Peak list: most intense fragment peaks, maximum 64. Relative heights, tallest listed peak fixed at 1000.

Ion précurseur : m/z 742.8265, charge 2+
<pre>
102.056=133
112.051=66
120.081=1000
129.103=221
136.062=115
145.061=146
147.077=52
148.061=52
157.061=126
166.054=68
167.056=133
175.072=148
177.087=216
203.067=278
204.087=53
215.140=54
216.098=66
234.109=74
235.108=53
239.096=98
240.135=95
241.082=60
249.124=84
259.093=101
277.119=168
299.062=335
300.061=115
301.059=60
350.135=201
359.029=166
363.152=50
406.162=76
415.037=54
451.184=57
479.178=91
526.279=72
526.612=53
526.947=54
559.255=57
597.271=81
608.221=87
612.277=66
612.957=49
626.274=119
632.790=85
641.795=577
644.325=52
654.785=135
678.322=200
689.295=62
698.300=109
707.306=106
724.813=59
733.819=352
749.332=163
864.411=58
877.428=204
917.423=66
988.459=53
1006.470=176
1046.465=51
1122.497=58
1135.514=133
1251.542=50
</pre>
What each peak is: 102.056 Imm-E, 120.081 Imm-F, 145.061 int(GS), 175.072 a_2, 177.087 y_2, 203.067 b_2, 216.098 y_3-H2O, 234.109 y_3, 241.082 int(EE-H2O), 249.124 int(FE-CO), 259.093 int(EE), 277.119 int(FE), 350.135 b_3, 363.152 y_4, 406.162 int(FEE), 451.184 a_4, 479.178 b_4, 559.255 y_10-H2O²⁺, 608.221 b_5, 626.274 b_10²⁺, 632.790 y_11-H2O²⁺, 641.795 y_11²⁺, 654.785 b_11²⁺, 689.295 b_12-H2O²⁺, 698.300 b_12²⁺, 733.819 precursor-H2O²⁺, 749.332 y_7, 864.411 b_7, 877.428 y_8, 988.459 y_9-H2O, 1006.470 y_9, 1122.497 b_9, 1135.514 y_10, 1251.542 b_10
Shortlist:
* SDFEEKKEEEGSA [very strong]
Mods: none
Chemical formula: C61H93N15O28
Mass error: +4.7 ppm
Matched intensity: 66%
Backbone bonds with an ion: 10 of 12
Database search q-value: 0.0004
Protein: Chromogranin-A (Chga, P26339)
Location: 419-431
Species: Mus musculus
Precursor neutral mass: 1483.638 Da

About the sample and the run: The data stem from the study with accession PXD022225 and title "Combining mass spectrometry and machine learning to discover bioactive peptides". Organism(s): Mus musculus. Undigested sample; no protease applied. Ion dissociation was performed by HCD.